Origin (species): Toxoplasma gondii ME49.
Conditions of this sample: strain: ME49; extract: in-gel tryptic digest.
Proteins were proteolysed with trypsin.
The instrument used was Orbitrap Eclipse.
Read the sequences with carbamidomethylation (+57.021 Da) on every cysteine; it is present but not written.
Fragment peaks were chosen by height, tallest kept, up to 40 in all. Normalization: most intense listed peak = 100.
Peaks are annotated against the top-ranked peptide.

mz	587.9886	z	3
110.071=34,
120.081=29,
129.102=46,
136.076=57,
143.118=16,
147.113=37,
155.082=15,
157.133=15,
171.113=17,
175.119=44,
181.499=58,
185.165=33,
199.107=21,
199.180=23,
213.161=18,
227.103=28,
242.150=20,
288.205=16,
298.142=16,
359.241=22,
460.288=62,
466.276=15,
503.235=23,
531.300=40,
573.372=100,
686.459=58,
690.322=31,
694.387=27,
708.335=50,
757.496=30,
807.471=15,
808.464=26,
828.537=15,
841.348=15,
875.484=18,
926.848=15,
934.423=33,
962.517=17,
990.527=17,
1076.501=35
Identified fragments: 175.119 -> y1 +R; 288.205 -> y2 +L; 359.241 -> y3 +A; 460.288 -> y4 +T; 573.372 -> y5 +I; 686.459 -> y6 +L; 757.496 -> y7 +A; 828.537 -> y8 +A; 199.107 -> b2 +TP; 708.335 -> b7; 934.423 -> b9 +PE; 503.235 -> b10(2+) +A; 1076.501 -> b11 +A; 690.322 -> b7-H2O; 171.113 -> a2; 227.103 -> int PE; 298.142 -> int PEA; 110.071 -> imm. H
Top candidate: TPHAEATPEAALITALR, probability 0.99
Mods: none | Theoretical neutral mass: 1760.9421 Da | Matched intensity: 53% | Cleavages seen: 10 of 16 | Source protein: Uncharacterized protein (TGME49_245560, S8G005) | Location: 2119-2135 | Precursor neutral mass: 1760.944 Da